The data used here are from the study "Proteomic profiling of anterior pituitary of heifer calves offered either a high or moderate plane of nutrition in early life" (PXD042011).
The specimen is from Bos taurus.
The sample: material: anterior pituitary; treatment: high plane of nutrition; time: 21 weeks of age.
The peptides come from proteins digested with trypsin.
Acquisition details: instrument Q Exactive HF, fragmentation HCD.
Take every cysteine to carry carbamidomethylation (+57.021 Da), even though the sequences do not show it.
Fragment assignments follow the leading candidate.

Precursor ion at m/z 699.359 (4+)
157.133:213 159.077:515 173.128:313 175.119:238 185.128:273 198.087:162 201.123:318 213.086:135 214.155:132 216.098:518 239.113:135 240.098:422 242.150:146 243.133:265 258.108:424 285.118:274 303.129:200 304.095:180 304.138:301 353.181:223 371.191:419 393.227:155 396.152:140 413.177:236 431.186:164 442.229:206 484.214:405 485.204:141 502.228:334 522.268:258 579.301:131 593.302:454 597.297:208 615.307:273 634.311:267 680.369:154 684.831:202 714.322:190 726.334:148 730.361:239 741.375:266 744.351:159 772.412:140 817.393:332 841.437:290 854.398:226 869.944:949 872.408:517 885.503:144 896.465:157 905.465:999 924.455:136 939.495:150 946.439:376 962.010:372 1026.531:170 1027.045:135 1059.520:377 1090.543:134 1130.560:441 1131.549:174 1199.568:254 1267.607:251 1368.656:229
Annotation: {"y17++": 905.465, "y16++": 869.944, "b3": 216.098, "b9": 872.408, "b2": 159.077, "y5": 593.302, "y10": 1130.560, "internal-EQ": 258.108, "internal-EQ-H2O": 240.098, "internal-LEQ": 371.191, "b6-H2O": 484.214, "y9": 1059.520, "y8": 946.439, "y18++": 962.010, "b6": 502.228, "y7": 817.393, "internal-SL": 201.123, "internal-SL-CO": 173.128, "y15++": 841.437, "b4-H2O": 285.118, "internal-AL": 185.128, "b7": 615.307, "y11++": 634.311, "y13++": 741.375, "internal-LE": 243.133, "y4": 522.268, "y11": 1267.607, "y6": 730.361, "y1": 175.119, "b5-H2O": 413.177, "y12": 1368.656, "b9-H2O": 854.398, "internal-LEQ-H2O": 353.181, "internal-AL-CO": 157.133, "b7-H2O": 597.297, "internal-QALE": 442.229, "y12++": 684.831, "b4": 303.129, "b5": 431.186, "b3-H2O": 198.087, "b8": 744.351, "y17-H2O++": 896.465, "y3": 393.227, "b8-H2O": 726.334, "internal-QL": 242.150, "b6-NH3": 485.204, "internal-TH": 239.113, "y20++": 1090.543, "internal-QL-CO": 214.155}
Rank 1: TGGSQALEQLAGSLLTHALESHAEAFR (99%)
Modifications: none
Formula: C120H192N36O41
Monoisotopic mass: 2793.4046 Da
Matched intensity: 86%
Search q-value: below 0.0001
Protein: Mannosyl-oligosaccharide glucosidase (MOGS, A0A3Q1M9D9)
Position in protein: 345-371
Measured neutral mass: 2793.407 Da
Residues the ladder does not order: T1-G2, S13-L14, A25-F26